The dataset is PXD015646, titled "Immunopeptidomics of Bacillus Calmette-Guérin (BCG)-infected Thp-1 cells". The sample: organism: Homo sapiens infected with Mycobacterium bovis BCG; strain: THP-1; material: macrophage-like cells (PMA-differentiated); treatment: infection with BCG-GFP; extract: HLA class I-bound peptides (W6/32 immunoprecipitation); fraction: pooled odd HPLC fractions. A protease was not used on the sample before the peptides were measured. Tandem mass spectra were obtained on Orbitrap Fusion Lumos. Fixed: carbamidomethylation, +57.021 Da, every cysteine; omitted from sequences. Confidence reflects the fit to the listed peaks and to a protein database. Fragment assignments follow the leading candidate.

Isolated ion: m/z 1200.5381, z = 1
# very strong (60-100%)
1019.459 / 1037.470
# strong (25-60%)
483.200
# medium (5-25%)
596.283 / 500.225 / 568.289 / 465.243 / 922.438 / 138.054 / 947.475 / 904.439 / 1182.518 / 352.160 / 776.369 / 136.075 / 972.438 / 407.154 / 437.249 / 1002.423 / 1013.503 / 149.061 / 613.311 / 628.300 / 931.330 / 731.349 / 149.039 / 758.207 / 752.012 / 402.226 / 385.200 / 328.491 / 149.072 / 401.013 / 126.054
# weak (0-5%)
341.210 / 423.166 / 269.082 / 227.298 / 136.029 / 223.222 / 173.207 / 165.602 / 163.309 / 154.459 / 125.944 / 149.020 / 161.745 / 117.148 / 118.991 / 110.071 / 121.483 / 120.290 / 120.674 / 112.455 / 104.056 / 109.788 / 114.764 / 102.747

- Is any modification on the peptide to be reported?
  No modification to report.

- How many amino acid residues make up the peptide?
  Number of residues: 9.

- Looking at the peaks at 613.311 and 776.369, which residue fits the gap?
  The gap amounts to 163.058; the matching residue is tyrosine (Y) at residue mass 163.063.

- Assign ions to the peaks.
  y(7) 972.438; b(3) 385.200; b(4) 500.225; b(5) 613.311; b(6) 776.369; b(7) 904.439; b(8) 1019.459; y(3)-H2O 407.154; b(4)-NH3 483.200; b(5)-NH3 596.283; b(8)-NH3 1002.423; p-H2O 1182.518; immonium Y 136.075

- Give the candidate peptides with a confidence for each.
  MPRDIYQDY
Probability: 0.99